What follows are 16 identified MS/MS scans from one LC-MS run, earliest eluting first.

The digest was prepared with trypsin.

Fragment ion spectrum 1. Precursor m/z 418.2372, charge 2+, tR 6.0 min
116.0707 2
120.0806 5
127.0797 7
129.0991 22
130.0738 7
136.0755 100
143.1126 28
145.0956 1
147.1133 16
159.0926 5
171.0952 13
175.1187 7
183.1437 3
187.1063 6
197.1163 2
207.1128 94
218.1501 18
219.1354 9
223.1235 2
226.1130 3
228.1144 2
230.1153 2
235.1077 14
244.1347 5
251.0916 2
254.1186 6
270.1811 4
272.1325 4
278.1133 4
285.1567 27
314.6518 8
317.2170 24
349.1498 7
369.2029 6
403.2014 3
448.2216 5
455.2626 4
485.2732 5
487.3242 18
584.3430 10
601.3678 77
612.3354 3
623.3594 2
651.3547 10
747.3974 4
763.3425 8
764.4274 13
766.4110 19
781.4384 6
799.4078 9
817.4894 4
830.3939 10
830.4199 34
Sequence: AYNAVVAK
Match confidence: 99%
Other possibilities: n/a
Observed mass: 834.460 Da
Ion assignments: 136.08 -> immonium Y | 147.11 -> y1 | 207.11 -> a2 | 218.15 -> y2 | 235.11 -> b2 | 270.18 -> AVV internal | 278.11 -> YN internal | 285.16 -> NAV internal | 317.22 -> y3 | 349.15 -> b3 | 448.22 -> YNAV internal | 487.32 -> y5 | 584.34 -> y6-NH3 | 601.37 -> y6 | 747.40 -> y7-NH3 | 764.43 -> y7

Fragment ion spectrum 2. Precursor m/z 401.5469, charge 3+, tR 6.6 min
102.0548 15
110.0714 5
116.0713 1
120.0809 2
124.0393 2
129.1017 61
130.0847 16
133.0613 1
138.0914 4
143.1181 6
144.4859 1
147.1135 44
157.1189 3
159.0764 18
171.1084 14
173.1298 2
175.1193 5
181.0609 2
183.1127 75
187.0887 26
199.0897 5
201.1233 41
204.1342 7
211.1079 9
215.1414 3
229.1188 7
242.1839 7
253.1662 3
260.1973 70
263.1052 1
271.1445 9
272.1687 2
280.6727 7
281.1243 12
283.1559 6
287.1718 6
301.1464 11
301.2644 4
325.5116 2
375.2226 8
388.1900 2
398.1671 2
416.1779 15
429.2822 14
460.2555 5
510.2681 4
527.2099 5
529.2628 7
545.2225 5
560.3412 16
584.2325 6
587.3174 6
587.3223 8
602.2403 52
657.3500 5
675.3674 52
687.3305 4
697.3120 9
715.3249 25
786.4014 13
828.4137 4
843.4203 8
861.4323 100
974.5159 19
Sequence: EVLGEDGKDIK
Match confidence: 99%
Other possibilities: n/a
Observed mass: 1201.619 Da
Ion assignments: 102.05 -> a1 | 129.10 -> y1-H2O | 130.08 -> y1-NH3 | 147.11 -> y1 | 201.12 -> a2 | 211.11 -> b2-H2O | 229.12 -> b2 | 260.20 -> y2 | 280.67 -> y5²⁺ | 325.51 -> y9³⁺ | 375.22 -> y3 | 416.18 -> DGKD internal | 560.34 -> y5 | 675.37 -> y6 | 786.40 -> y7-H2O | 828.41 -> b8 | 843.42 -> y8-H2O | 861.43 -> y8 | 974.52 -> y9

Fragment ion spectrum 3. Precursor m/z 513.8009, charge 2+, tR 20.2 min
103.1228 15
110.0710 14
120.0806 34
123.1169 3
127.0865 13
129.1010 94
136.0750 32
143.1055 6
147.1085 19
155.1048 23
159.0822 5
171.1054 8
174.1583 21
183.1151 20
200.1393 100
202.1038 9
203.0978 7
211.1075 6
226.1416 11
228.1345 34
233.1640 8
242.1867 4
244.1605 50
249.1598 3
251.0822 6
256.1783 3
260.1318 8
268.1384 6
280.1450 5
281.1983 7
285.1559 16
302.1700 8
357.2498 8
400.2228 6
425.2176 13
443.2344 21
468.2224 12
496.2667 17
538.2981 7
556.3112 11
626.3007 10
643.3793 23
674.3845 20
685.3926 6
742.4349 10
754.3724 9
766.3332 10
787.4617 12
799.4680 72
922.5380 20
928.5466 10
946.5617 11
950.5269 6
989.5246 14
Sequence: NLGVQSALPK
Match confidence: 90%
Other possibilities: n/a
Observed mass: 1025.587 Da
Ion assignments: 129.10 -> y1-H2O | 200.14 -> a2 | 211.11 -> b2-NH3 | 228.13 -> b2 | 249.16 -> y5-H2O²⁺ | 285.16 -> b3 | 357.25 -> y3 | 643.38 -> y6 | 799.47 -> y8

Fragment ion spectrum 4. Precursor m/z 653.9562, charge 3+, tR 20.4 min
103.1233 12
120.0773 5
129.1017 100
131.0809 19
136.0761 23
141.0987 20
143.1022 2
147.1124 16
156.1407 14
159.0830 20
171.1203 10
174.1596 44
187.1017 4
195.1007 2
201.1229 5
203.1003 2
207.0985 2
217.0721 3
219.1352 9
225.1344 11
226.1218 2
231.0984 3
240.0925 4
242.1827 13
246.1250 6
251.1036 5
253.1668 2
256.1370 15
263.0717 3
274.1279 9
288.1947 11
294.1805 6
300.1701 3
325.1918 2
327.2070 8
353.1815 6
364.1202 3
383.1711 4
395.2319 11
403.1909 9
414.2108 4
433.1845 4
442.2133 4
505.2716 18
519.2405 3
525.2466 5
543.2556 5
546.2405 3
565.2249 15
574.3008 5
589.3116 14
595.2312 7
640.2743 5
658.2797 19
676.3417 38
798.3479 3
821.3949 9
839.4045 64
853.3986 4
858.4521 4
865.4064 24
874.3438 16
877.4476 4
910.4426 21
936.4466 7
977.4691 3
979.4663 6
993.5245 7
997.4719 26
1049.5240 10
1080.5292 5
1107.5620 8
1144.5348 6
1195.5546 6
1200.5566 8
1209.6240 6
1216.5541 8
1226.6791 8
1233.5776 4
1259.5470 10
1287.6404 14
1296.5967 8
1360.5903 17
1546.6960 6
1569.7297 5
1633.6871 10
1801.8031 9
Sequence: GTPASWTDM[+15.9949]SAYSGHTFK
Match confidence: 99%
Other possibilities: n/a
Observed mass: 1958.847 Da
Ion assignments: 129.10 -> y1-H2O | 131.08 -> a2 | 136.08 -> immonium Y | 147.11 -> y1 | 294.18 -> y2 | 364.12 -> TDM[+15.9949] internal | 395.23 -> y3 | 543.26 -> PASWT internal | 589.31 -> y5 | 658.28 -> PASWTD internal | 676.34 -> y6 | 798.35 -> b8-H2O | 821.39 -> y7-H2O | 839.40 -> y7 | 910.44 -> y8 | 979.47 -> y9-H2O | 997.47 -> y9 | 1259.55 -> y11 | 1360.59 -> y12 | 1633.69 -> y14 | 1801.80 -> y16

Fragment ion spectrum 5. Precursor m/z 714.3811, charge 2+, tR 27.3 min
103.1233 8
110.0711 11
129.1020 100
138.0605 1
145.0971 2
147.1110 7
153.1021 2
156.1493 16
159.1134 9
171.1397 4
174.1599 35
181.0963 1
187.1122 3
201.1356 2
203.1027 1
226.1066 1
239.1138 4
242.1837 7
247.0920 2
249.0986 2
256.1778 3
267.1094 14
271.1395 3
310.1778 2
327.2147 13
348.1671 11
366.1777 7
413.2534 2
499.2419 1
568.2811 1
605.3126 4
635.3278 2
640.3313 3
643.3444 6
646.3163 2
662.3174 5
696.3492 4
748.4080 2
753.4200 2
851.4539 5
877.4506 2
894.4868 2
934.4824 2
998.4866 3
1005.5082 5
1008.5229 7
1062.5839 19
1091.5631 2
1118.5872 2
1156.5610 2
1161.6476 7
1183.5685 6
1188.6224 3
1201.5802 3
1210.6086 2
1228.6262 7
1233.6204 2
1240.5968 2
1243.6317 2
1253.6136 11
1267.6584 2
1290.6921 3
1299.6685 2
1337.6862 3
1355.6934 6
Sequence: HEVPATLEQLYK
Match confidence: 99%
Other possibilities: n/a
Observed mass: 1426.748 Da
Ion assignments: 110.07 -> immonium H | 129.10 -> y1-H2O | 147.11 -> y1 | 239.11 -> a2 | 249.10 -> b2-H2O | 267.11 -> b2 | 310.18 -> y2 | 348.17 -> b3-H2O | 366.18 -> b3 | 640.33 -> PATLEQ internal | 748.41 -> b7 | 877.45 -> b8 | 894.49 -> y7 | 1005.51 -> b9 | 1062.58 -> y9 | 1118.59 -> b10 | 1161.65 -> y10 | 1290.69 -> y11

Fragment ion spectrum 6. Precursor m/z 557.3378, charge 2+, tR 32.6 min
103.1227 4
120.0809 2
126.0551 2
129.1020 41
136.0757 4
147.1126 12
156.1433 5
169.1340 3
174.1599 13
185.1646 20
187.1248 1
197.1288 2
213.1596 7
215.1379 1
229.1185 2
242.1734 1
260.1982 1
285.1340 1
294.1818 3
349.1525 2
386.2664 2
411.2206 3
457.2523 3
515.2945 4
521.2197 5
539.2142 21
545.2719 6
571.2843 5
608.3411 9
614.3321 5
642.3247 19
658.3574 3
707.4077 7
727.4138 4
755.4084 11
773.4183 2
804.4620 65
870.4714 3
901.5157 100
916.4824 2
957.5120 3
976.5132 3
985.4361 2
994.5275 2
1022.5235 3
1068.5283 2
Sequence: IVPPVYNAIK
Match confidence: 99%
Other possibilities: n/a
Observed mass: 1112.661 Da
Ion assignments: 129.10 -> y1-H2O | 136.08 -> immonium Y | 147.11 -> y1 | 169.13 -> VP-CO internal | 185.16 -> a2 | 197.13 -> VP internal | 213.16 -> b2 | 260.20 -> y2 | 294.18 -> VPP internal | 349.15 -> YNA internal | 545.27 -> PVYNA internal | 571.28 -> PPVYN internal | 608.34 -> y5 | 642.32 -> PPVYNA internal | 658.36 -> PVYNAI internal | 707.41 -> y6 | 804.46 -> y7 | 901.52 -> y8

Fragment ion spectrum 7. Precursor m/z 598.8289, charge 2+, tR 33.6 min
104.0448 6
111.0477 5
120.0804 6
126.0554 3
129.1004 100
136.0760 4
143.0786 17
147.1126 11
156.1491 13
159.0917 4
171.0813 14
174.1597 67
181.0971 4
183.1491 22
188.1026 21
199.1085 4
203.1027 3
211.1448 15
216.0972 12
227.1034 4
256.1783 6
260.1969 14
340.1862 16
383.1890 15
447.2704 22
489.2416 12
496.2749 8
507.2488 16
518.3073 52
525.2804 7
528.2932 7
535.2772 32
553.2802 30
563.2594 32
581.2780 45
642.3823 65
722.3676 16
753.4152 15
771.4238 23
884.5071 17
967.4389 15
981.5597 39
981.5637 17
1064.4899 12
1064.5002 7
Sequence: NTPLEPGLDLK
Match confidence: 99%
Other possibilities: n/a
Observed mass: 1195.643 Da
Ion assignments: 129.10 -> y1-H2O | 147.11 -> y1 | 188.10 -> a2 | 216.10 -> b2 | 260.20 -> y2 | 340.19 -> PLE internal | 383.19 -> PGLD internal | 496.27 -> PGLDL internal | 642.38 -> y6 | 753.42 -> y7-H2O | 771.42 -> y7 | 884.51 -> y8 | 981.56 -> y9

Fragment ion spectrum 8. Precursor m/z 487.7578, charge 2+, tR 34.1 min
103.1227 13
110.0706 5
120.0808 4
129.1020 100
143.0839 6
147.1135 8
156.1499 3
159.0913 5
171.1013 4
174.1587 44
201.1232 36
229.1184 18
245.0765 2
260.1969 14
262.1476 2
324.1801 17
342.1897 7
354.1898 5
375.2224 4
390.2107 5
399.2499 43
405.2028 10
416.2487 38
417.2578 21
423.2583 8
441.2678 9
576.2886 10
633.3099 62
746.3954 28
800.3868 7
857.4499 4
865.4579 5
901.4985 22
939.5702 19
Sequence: DLIGWQSR
Match confidence: 90%
Other possibilities: DLLGWQSR, probability 5%
Observed mass: 973.501 Da
Ion assignments for the first candidate: 159.09 -> immonium W | 201.12 -> a2 | 229.12 -> b2 | 262.15 -> y2 | 390.21 -> y3 | 576.29 -> y4 | 633.31 -> y5 | 746.40 -> y6 | 800.39 -> b7

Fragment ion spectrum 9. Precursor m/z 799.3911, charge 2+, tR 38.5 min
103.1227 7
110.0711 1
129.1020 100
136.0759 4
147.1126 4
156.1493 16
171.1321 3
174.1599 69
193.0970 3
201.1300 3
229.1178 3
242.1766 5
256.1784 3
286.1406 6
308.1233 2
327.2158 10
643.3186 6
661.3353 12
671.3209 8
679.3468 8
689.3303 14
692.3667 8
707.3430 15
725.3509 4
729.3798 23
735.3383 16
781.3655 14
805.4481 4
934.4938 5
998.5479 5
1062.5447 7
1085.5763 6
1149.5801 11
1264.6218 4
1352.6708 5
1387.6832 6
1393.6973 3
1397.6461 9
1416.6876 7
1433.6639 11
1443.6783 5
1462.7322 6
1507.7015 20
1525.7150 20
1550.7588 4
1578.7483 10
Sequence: IDGYSGAELGELM[+15.9949]VK
Match confidence: 90%
Other possibilities: n/a
Observed mass: 1596.768 Da
Ion assignments: 129.10 -> y1-H2O | 136.08 -> immonium Y | 147.11 -> y1 | 229.12 -> b2 | 286.14 -> b3 | 692.37 -> y6 | 805.45 -> y7 | 934.49 -> y8 | 998.55 -> y10-CH4SO | 1062.54 -> y10 | 1085.58 -> y11-CH4SO | 1149.58 -> y11 | 1433.66 -> b14-H2O

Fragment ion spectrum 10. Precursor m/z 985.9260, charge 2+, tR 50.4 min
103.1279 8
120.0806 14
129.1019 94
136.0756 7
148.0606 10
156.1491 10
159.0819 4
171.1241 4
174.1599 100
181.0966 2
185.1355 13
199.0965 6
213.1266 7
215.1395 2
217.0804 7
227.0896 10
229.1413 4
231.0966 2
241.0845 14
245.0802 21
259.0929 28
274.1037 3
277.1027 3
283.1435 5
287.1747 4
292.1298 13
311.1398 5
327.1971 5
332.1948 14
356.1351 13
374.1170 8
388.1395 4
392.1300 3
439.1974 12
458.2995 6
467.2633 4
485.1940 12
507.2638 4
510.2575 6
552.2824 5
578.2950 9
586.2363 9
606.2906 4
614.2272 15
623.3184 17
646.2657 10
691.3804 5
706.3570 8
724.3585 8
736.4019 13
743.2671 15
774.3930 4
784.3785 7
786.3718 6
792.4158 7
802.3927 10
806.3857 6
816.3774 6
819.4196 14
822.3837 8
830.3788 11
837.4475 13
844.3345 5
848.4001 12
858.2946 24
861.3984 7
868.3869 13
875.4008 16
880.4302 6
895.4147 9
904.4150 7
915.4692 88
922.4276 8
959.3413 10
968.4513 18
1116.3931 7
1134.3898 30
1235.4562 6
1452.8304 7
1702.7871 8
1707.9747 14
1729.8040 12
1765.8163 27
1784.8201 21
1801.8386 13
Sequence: LAFYQITPEEEEEDEE
Match confidence: 90%
Other possibilities: n/a
Observed mass: 1969.837 Da
Ion assignments: 120.08 -> immonium F | 136.08 -> immonium Y | 148.06 -> y1 | 259.09 -> y2-H2O | 277.10 -> y2 | 332.19 -> b3 | 374.12 -> y3-H2O | 392.13 -> y3 | 606.29 -> b5-NH3 | 623.32 -> b5 | 736.40 -> b6 | 837.45 -> b7 | 1116.39 -> y9-H2O | 1134.39 -> y9 | 1235.46 -> y10

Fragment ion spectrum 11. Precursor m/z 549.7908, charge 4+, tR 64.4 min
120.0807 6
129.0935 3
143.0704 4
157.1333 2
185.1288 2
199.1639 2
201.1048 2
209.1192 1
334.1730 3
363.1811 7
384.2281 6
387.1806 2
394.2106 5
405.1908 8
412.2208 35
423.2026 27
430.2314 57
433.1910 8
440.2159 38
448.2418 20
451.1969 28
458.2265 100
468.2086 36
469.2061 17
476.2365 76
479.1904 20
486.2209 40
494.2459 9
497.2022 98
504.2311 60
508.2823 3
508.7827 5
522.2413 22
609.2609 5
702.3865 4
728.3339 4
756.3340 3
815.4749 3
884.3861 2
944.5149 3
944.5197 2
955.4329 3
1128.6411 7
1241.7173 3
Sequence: DIHQDFQALLAELNKPSTR
Match confidence: 90%
Other possibilities: n/a
Observed mass: 2195.134 Da
Ion assignments: 120.08 -> immonium F | 469.21 -> b8-H2O²⁺ | 508.28 -> y9²⁺ | 609.26 -> b5 | 702.39 -> y6 | 728.33 -> a6 | 756.33 -> b6 | 815.47 -> y7 | 884.39 -> b7 | 944.51 -> y8 | 955.43 -> b8 | 1128.64 -> y10 | 1241.72 -> y11

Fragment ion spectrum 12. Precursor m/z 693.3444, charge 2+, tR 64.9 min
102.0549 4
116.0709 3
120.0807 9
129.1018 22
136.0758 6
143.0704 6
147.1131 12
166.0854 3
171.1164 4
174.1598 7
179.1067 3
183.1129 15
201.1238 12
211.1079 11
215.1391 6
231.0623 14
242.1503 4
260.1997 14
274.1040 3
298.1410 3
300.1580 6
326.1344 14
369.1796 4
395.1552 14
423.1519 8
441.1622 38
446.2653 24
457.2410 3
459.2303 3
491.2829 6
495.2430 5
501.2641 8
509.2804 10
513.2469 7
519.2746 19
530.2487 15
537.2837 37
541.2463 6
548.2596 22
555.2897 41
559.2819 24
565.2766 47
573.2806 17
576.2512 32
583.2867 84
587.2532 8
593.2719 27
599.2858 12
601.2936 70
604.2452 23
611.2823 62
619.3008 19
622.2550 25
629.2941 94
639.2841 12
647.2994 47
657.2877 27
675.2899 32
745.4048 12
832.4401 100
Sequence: [-17.0265]-QVDDISDALGELK
Match confidence: 99%
Other possibilities: n/a
Observed mass: 1384.674 Da
Ion assignments: 102.05 -> immonium E | 129.10 -> y1-H2O | 147.11 -> y1 | 183.11 -> a2 | 211.11 -> b2 | 242.15 -> ALG internal | 260.20 -> y2 | 274.10 -> SDA internal | 298.14 -> a3 | 300.16 -> DAL internal | 326.13 -> b3 | 423.15 -> b4-H2O | 441.16 -> b4 | 446.27 -> y4 | 745.40 -> y7 | 832.44 -> y8

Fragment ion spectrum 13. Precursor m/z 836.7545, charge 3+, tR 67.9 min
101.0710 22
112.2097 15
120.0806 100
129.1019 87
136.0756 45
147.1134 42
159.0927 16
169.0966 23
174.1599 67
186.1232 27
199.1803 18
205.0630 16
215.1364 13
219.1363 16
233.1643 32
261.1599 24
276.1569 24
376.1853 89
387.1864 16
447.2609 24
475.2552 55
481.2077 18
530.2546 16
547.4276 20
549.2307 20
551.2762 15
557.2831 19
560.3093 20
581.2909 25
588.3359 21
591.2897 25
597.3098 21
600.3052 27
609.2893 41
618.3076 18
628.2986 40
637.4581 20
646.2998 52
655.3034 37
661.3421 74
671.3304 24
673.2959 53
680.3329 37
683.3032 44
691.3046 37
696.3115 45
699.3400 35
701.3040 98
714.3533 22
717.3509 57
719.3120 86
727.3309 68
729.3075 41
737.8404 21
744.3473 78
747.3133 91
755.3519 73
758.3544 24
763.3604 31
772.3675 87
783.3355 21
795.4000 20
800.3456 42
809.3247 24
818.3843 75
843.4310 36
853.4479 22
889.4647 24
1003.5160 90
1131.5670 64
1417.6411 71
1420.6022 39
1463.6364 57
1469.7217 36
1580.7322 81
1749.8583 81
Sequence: LFDVIGNPAFGM[+15.9949]VQNDLTGNIEK
Match confidence: 99%
Other possibilities: n/a
Observed mass: 2507.242 Da
Ion assignments: 101.07 -> immonium Q | 120.08 -> immonium F | 129.10 -> y1-H2O | 147.11 -> y1 | 233.16 -> a2 | 261.16 -> b2 | 276.16 -> y2 | 376.19 -> b3 | 387.19 -> DLTG internal | 447.26 -> a4 | 475.26 -> b4 | 557.28 -> y10-H2O²⁺ | 560.31 -> y5 | 588.34 -> b5 | 661.34 -> y6 | 680.33 -> y12-H2O²⁺ | 818.38 -> y15-NH3²⁺ | 889.46 -> y8 | 1003.52 -> y9 | 1131.57 -> b11 | 1417.64 -> y13-NH3 | 1749.86 -> y16

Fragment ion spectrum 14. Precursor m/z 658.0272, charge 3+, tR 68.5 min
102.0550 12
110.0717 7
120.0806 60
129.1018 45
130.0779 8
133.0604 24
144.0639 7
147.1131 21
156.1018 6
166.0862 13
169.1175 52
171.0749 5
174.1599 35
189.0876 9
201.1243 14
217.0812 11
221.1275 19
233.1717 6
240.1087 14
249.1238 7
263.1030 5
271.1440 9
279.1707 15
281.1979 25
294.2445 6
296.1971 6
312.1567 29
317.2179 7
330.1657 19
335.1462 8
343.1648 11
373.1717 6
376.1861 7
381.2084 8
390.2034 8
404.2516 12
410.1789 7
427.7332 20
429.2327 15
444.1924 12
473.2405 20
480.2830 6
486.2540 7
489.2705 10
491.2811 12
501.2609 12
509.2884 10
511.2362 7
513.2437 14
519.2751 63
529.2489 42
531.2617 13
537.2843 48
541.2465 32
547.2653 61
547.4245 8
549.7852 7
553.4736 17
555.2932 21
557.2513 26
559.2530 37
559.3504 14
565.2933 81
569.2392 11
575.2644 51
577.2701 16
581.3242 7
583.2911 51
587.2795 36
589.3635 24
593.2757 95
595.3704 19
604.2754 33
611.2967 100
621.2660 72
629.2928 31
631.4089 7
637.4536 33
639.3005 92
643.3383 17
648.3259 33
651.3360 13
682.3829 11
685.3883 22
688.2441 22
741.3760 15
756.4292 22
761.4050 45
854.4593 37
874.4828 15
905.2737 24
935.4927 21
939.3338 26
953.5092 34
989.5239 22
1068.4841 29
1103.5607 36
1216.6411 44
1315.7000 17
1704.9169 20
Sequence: APVEFLVLNDLLEDKEK
Match confidence: 99%
Other possibilities: n/a
Observed mass: 1971.060 Da
Ion assignments: 102.06 -> immonium E | 120.08 -> immonium F | 129.10 -> y1-H2O | 147.11 -> y1 | 381.21 -> y6²⁺ | 404.25 -> y3 | 429.23 -> y7-NH3²⁺ | 486.25 -> y8-H2O²⁺ | 501.26 -> y4-H2O | 519.28 -> y4 | 648.33 -> y5 | 756.43 -> b7 | 761.41 -> y6 | 874.48 -> y7 | 989.52 -> y8 | 1103.56 -> y9 | 1216.64 -> y10 | 1315.70 -> y11 | 1704.92 -> y14

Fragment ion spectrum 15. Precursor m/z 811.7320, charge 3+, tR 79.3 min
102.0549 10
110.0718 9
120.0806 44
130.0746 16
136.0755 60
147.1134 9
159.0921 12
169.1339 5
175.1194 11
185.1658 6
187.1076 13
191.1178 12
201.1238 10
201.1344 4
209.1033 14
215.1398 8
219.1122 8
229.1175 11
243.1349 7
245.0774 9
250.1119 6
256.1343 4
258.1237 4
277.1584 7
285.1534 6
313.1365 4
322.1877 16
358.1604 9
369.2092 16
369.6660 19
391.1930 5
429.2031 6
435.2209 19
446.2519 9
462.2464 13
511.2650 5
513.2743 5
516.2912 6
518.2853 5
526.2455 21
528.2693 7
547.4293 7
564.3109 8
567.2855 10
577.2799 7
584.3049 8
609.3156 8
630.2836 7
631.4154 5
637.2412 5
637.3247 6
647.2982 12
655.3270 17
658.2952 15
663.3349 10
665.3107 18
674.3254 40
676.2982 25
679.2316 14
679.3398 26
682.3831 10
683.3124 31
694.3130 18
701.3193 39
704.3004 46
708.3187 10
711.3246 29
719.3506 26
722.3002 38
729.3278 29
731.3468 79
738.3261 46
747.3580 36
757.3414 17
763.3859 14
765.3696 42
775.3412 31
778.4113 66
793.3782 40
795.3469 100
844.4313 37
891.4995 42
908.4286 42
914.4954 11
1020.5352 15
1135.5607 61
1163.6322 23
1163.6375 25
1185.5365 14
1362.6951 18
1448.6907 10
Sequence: AHLIEDVIEDLNYLGPDGFM[+15.9949]R
Match confidence: 99%
Other possibilities: n/a
Observed mass: 2432.174 Da
Ion assignments: 102.05 -> immonium E | 110.07 -> immonium H | 120.08 -> immonium F | 136.08 -> immonium Y | 175.12 -> y1 | 209.10 -> b2 | 322.19 -> b3 | 358.16 -> IED internal | 369.67 -> y6²⁺ | 446.25 -> b8²⁺ | 462.25 -> y4-CH4SO | 526.25 -> y4 | 564.31 -> b5 | 674.33 -> y6-CH4SO | 679.34 -> b6 | 731.35 -> y7-CH4SO | 738.33 -> y6 | 763.39 -> b13²⁺ | 778.41 -> b7 | 795.35 -> y7 | 844.43 -> y8-CH4SO | 891.50 -> b8 | 908.43 -> y8 | 1020.54 -> b9 | 1135.56 -> b10 | 1185.54 -> y10 | 1362.70 -> b12

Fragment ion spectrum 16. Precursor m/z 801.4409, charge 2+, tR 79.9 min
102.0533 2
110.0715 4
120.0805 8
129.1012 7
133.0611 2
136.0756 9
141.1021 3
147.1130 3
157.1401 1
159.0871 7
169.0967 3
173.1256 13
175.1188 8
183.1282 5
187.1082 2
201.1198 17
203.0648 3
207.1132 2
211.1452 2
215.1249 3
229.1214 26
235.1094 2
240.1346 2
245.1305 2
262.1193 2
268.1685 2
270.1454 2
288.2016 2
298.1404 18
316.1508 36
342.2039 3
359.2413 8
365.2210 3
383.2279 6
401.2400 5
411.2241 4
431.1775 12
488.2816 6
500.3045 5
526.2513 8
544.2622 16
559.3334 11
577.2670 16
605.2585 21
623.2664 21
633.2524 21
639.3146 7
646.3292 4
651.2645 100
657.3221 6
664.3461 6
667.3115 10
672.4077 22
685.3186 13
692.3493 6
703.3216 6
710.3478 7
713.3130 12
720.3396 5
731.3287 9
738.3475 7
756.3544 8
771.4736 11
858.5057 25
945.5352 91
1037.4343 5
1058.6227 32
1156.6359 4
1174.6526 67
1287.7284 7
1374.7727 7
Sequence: LDSIDISSVLAEAIR
Match confidence: 99%
Other possibilities: n/a
Observed mass: 1600.867 Da
Ion assignments: 175.12 -> y1 | 201.12 -> a2 | 229.12 -> b2 | 288.20 -> y2 | 298.14 -> b3-H2O | 316.15 -> b3 | 342.20 -> IDI internal | 359.24 -> y3 | 411.22 -> b4-H2O | 431.18 -> DSID internal | 488.28 -> y4 | 526.25 -> b5-H2O | 544.26 -> b5 | 672.41 -> y6 | 771.47 -> y7 | 858.51 -> y8 | 945.54 -> y9 | 1058.62 -> y10 | 1156.64 -> y11-NH3